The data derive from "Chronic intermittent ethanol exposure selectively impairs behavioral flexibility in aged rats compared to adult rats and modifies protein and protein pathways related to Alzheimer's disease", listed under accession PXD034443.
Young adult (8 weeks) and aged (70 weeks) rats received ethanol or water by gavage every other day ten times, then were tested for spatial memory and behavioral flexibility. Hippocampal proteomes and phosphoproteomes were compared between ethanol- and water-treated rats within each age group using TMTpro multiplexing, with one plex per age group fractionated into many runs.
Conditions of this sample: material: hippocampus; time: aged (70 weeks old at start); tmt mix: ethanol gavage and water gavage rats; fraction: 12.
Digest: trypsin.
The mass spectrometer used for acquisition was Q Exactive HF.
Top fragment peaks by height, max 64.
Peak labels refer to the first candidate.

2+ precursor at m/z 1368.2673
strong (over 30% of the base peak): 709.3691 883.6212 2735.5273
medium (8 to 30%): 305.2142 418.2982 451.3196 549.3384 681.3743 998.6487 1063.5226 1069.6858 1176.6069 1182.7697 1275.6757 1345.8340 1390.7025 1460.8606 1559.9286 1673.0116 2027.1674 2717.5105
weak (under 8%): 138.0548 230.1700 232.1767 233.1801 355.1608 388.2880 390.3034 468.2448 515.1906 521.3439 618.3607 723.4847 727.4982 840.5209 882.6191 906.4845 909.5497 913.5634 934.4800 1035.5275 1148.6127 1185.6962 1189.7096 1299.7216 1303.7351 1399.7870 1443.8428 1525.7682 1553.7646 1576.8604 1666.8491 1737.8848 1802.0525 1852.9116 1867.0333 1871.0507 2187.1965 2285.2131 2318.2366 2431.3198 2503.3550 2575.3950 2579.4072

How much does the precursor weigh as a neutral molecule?
2734.520 Da, the result of (m/z minus 1.00728) times 2.

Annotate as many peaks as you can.
305.2142 is cleaved tag, 355.1608 is internal-PQE, 390.3034 is a1, 418.2982 is b1, 451.3196 is y1, 468.2448 is internal-PQEI, 515.1906 is internal-C(+57.02)PQE, 521.3439 is a2, 549.3384 is b2, 681.3743 is a3, 709.3691 is b3, 883.6212 is y2, 906.4845 is a5, 934.4800 is b5, 998.6487 is y3, 1035.5275 is a6, 1063.5226 is b6, 1069.6858 is y4, 1148.6127 is a7, 1176.6069 is b7, 1182.7697 is y5, 1275.6757 is b8, 1345.8340 is y6, 1390.7025 is b9, 1443.8428 is y7-NH3, 1460.8606 is y7, 1525.7682 is a10, 1553.7646 is b10, 1559.9286 is y8, 1666.8491 is b11, 1673.0116 is y9, 1737.8848 is b12, 1802.0525 is y10, 1852.9116 is b13, 2027.1674 is y12, 2187.1965 is y13, 2285.2131 is b14, 2318.2366 is y14, 2735.5273 is p

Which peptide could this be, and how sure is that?
(+304.21)-LMC(+57.02)PQEIVDYIADK(+304.21)K(+304.21)
Match confidence: high, 99%

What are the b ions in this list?
b1, b2, b3, b5, b6, b7, b8, b9, b10, b11, b12, b13 and b14.